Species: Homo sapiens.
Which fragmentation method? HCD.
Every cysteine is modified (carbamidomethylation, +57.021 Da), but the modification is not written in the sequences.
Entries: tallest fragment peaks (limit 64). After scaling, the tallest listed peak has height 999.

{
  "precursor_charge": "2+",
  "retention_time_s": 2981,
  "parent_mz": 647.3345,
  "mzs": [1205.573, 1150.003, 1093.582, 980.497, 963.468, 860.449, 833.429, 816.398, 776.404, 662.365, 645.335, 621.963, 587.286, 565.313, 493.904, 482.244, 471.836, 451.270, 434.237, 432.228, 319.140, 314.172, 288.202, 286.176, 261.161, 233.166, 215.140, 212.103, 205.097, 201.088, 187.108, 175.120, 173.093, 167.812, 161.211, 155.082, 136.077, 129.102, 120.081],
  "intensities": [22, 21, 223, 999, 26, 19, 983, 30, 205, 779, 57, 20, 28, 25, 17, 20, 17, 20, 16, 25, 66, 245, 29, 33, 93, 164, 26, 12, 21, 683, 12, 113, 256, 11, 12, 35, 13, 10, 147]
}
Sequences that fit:
* AEIFGNPNYLR - 99%
Chemical formula: C59H88N16O17 | Calculated monoisotopic mass: 1292.6513 Da | Precursor mass error: +2.4 ppm | Share of listed intensity explained: 95% | Order not shown by the fragments: A1-E2
Peak assignments: 120.081 [imm F] | 136.077 [imm Y] | 173.093 [a2] | 175.120 [y1] | 201.088 [b2] | 205.097 [internal FG] | 212.103 [internal NP] | 233.166 [internal IF-CO] | 261.161 [internal IF] | 286.176 [a3] | 288.202 [y2] | 314.172 [b3] | 319.140 [internal FGN] | 432.228 [internal IFGN] | 434.237 [y3-NH3] | 451.270 [y3] | 482.244 [y8-NH3++] | 565.313 [y4] | 645.335 [y5-NH3] | 662.365 [y5] | 776.404 [y6] | 816.398 [y7-NH3] | 833.429 [y7] | 963.468 [y8-NH3] | 980.497 [y8] | 1093.582 [y9]